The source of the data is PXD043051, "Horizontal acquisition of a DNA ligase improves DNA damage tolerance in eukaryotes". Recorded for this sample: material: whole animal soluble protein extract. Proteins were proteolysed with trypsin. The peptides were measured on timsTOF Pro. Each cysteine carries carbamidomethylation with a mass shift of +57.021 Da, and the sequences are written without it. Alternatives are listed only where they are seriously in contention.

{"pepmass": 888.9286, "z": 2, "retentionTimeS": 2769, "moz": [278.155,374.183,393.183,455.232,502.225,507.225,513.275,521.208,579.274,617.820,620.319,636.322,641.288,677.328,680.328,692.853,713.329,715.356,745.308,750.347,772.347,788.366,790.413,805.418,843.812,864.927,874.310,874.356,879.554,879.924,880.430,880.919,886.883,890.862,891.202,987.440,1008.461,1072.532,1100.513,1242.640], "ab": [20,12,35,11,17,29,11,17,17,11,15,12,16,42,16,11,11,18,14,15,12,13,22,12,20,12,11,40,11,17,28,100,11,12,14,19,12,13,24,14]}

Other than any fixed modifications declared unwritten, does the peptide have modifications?
No modification to report.

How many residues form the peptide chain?
The peptide is 15 residues long.

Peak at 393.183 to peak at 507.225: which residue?
The match is asparagine (N): gap 114.042, residue mass 114.043.

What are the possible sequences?
RSEEQDELLGINDMK
Estimated confidence: near certain, 99%

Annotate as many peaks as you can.
y2	278.155
y3	393.183
b4	502.225
y4	507.225
b10++	579.274
y5	620.319
y6	677.328
b6	745.308
b13++	750.347
y7	790.413
b7	874.356
p-H2O++	879.924
p-H2O++ isotope	880.430
b8	987.440
a9	1072.532
b9	1100.513

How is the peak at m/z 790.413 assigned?
m/z 790.413 is identified as y7, representing the last 7 residues (LGINDMK), charge 1+.

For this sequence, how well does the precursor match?
Error in ppm: +3.8 (calculated m/z 888.9253).

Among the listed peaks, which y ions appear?
y2, y3, y4, y5, y6 and y7.

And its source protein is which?
Zinc finger ZPR1-type domain-containing protein (EDS130_LOCUS11380, A0A814RY77, Adineta ricciae), residues 443 to 457.